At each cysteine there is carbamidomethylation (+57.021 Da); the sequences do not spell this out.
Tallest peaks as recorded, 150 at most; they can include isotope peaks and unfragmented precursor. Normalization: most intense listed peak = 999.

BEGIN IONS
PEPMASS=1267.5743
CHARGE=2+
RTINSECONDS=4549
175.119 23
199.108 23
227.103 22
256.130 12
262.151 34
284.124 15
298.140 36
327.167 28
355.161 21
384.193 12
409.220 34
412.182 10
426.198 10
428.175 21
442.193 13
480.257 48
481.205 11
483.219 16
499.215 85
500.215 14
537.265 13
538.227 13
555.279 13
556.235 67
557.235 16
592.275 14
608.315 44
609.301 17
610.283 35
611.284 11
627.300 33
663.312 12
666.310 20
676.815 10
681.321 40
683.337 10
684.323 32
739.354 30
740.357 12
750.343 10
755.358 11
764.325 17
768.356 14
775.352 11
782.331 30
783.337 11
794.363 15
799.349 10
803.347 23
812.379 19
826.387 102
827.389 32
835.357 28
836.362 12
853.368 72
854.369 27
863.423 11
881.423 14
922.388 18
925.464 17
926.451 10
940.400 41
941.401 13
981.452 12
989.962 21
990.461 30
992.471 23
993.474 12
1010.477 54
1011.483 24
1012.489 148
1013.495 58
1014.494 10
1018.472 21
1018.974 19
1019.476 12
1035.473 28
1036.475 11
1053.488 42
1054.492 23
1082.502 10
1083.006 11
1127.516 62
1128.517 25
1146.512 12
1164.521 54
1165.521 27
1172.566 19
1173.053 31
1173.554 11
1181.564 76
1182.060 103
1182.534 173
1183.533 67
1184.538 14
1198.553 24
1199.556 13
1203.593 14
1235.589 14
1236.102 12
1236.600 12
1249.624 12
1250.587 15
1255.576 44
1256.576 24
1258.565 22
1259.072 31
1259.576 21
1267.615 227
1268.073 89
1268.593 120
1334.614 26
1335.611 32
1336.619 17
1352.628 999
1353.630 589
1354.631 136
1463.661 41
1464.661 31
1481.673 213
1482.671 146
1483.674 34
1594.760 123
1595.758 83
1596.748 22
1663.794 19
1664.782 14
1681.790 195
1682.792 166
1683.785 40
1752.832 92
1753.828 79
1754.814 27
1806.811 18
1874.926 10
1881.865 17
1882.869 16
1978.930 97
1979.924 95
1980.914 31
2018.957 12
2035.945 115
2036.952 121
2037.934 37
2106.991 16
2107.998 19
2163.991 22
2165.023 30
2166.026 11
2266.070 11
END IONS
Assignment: GDPTGAGPEASLEPGADSVSMQAFSR
Estimated confidence: 99%
Close rivals: none close
Chemical formula: C105H164N30O41S; Mass error: -2.0 ppm; Intensity explained: 82%; Backbone bonds with an ion: 23 of 25; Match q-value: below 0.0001; From protein: RNA-binding protein 10 (RBM10, P98175); Position in protein: 473-498; Precursor neutral mass: 2533.134 Da
Explained peaks:
175.12 → y1
199.11 → internal PT
227.10 → internal PE
256.13 → internal PTG
262.15 → y2
284.12 → internal GPE
298.14 → internal PEA
327.17 → internal PTGA
355.16 → internal AGPE
409.22 → y3
428.18 → b5
480.26 → y4
481.21 → b6-H2O
499.22 → b6
500.22 → b6 iso1
538.23 → b7-H2O
556.24 → b7
557.24 → b7 iso1
608.32 → y5
627.30 → internal PEASLE
676.82 → y13²⁺
739.35 → y6
740.36 → y6 iso1
764.33 → b9-H2O
782.33 → b9
783.34 → b9 iso1
826.39 → y7
827.39 → y7 iso1
835.36 → b10-H2O
836.36 → b10-H2O iso1
853.37 → b10
854.37 → b10 iso1
922.39 → b11-H2O
925.46 → y8
940.40 → b11
941.40 → b11 iso1
981.45 → y19-NH3²⁺
989.96 → y19²⁺
990.46 → y19²⁺ iso1
1012.49 → y9
1013.50 → y9 iso1
1014.49 → y9 iso2
1018.47 → y20²⁺
1018.97 → y20²⁺ iso1
1019.48 → y20²⁺ iso2
1035.47 → b12-H2O
1036.48 → b12-H2O iso1
1053.49 → b12
1054.49 → b12 iso1
1082.50 → y22²⁺
1083.01 → y22²⁺ iso1
1127.52 → y10
1128.52 → y10 iso1
1164.52 → b13-H2O
1165.52 → b13-H2O iso1
1173.05 → y24-NH3²⁺
1173.55 → y24-NH3²⁺ iso1
1181.56 → y24²⁺
1182.06 → y24²⁺ iso1
1182.53 → b13
1183.53 → b13 iso1
1184.54 → b13 iso2
1198.55 → y11
1199.56 → y11 iso1
1255.58 → y12
1256.58 → y12 iso1
1258.57 → precursor-H2O²⁺
1259.07 → precursor-H2O²⁺ iso1
1259.58 → precursor-H2O²⁺ iso2
1334.61 → y13-H2O
1335.61 → y13-NH3
1336.62 → y13-NH3 iso1
1352.63 → y13
1353.63 → y13 iso1
1354.63 → y13 iso2
1463.66 → y14-H2O
1464.66 → y14-H2O iso1
1481.67 → y14
1482.67 → y14 iso1
1483.67 → y14 iso2
1594.76 → y15
1595.76 → y15 iso1
1596.75 → y15 iso2
1681.79 → y16
1682.79 → y16 iso1
1683.79 → y16 iso2
1752.83 → y17
1753.83 → y17 iso1
1881.87 → y18
1882.87 → y18 iso1
1978.93 → y19
1979.92 → y19 iso1
1980.91 → y19 iso2
2035.95 → y20
2036.95 → y20 iso1
2106.99 → y21
2108.00 → y21 iso1
2163.99 → y22

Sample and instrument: Sample: Homo sapiens. Sample conditions: material: anti-Flag immunoprecipitate from whole-cell lysate; extract: Flag affinity pull-down, SDS-PAGE gel bands. The digesting enzyme was trypsin. The mass spectrometer used was Q Exactive HF, with HCD as the fragmentation method.